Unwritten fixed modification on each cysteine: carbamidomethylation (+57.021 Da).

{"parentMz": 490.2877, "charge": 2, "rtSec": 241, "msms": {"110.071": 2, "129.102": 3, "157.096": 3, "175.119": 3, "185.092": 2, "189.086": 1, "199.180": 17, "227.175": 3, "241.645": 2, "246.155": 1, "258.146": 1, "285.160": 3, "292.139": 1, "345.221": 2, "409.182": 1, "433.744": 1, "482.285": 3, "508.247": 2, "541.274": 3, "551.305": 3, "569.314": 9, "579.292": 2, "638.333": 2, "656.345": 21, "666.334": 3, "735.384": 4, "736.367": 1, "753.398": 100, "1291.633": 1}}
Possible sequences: {"LLPSSHVAR": "99%"}
Modified residues: none; Formula: C43H74N14O12; Calculated mass: 978.5611 Da; Backbone bonds with an ion: 8 of 8; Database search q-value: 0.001; Measured neutral mass: 978.561 Da; Order not fixed by the main ion series: none
Fragment annotation: 753.398 -> y7; 656.345 -> y6; 199.180 -> a2; 569.314 -> y5; 735.384 -> y7-H2O; 227.175 -> b2; 175.119 -> y1; 551.305 -> y5-H2O; 285.160 -> y5++; 482.285 -> y4; 157.096 -> int PS-CO; 185.092 -> int PS; 345.221 -> y3; 638.333 -> y6-H2O; 241.645 -> y4++; 110.071 -> immonium H; 508.247 -> int PSSHV; 246.155 -> y2; 736.367 -> y7-NH3; 433.744 -> y8++; 409.182 -> int PSSH

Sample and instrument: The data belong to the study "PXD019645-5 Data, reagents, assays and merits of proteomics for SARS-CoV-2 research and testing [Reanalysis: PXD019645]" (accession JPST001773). The digestion used trypsin. Data acquired on Orbitrap Fusion Lumos.